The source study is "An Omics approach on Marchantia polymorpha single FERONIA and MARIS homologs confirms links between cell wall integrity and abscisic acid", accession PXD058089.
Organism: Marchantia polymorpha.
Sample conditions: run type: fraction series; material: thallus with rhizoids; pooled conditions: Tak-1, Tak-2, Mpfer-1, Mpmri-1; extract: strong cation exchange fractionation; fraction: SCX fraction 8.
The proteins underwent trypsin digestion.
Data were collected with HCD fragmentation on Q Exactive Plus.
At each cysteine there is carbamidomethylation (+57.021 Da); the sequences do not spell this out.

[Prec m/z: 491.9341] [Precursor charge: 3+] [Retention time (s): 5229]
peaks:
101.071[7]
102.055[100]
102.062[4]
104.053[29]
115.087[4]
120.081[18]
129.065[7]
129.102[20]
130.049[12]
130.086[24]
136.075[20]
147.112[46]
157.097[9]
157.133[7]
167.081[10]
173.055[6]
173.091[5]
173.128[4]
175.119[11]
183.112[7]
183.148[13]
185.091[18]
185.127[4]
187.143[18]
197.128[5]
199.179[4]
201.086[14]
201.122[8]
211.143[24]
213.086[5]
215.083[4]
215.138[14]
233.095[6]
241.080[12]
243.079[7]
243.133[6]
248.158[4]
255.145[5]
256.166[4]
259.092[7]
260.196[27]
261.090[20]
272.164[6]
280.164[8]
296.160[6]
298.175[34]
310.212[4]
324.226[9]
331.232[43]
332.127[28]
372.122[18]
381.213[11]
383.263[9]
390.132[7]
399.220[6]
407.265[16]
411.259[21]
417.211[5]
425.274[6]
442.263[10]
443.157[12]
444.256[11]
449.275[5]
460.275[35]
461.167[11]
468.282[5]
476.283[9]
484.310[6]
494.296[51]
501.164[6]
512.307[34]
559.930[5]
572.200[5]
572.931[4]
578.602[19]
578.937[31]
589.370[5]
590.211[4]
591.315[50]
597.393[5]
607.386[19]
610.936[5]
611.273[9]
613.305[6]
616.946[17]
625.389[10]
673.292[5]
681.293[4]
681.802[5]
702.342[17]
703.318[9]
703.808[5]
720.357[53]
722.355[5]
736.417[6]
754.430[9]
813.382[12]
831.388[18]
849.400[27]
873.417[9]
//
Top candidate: SPLLTLEEMEAIK
Probability: 99%
Calculated mass: 1472.7796 Da; Matched intensity: 70%; Bonds covered: 11 of 12; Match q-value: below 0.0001; Neutral mass: 1472.780 Da
Fragment ions:
m/z 147.112: y1
m/z 260.196: y2
m/z 331.232: y3
m/z 460.275: y4
m/z 591.315: y5
m/z 296.160: y5++
m/z 720.357: y6
m/z 849.400: y7
m/z 185.091: b2
m/z 298.175: b3
m/z 411.259: b4
m/z 512.307: b5
m/z 625.389: b6
m/z 754.430: b7
m/z 129.102: y1-H2O
m/z 130.086: y1-NH3
m/z 442.263: y4-H2O
m/z 702.342: y6-H2O
m/z 831.388: y7-H2O
m/z 167.081: b2-H2O
m/z 280.164: b3-H2O
m/z 494.296: b5-H2O
m/z 736.417: b7-H2O
m/z 157.097: a2
m/z 383.263: a4
m/z 484.310: a5
m/z 597.393: a6
m/z 157.133: AI-CO internal
m/z 173.091: EA-CO internal
m/z 183.148: PL-CO internal
m/z 185.127: AI internal
m/z 187.143: LT-CO internal
m/z 197.128: LT-H2O internal
m/z 201.086: EA internal
m/z 211.143: PL internal
m/z 215.138: LT internal
m/z 233.095: EM-CO internal
m/z 241.080: EE-H2O internal
m/z 243.079: EM-H2O internal
m/z 243.133: LE internal
m/z 259.092: EE internal
m/z 261.090: EM internal
m/z 324.226: PLL internal
m/z 332.127: MEA internal
m/z 372.122: EEM-H2O internal
m/z 390.132: EEM internal
m/z 425.274: PLLT internal
m/z 461.167: EMEA internal
m/z 102.055: immonium E
m/z 104.053: immonium M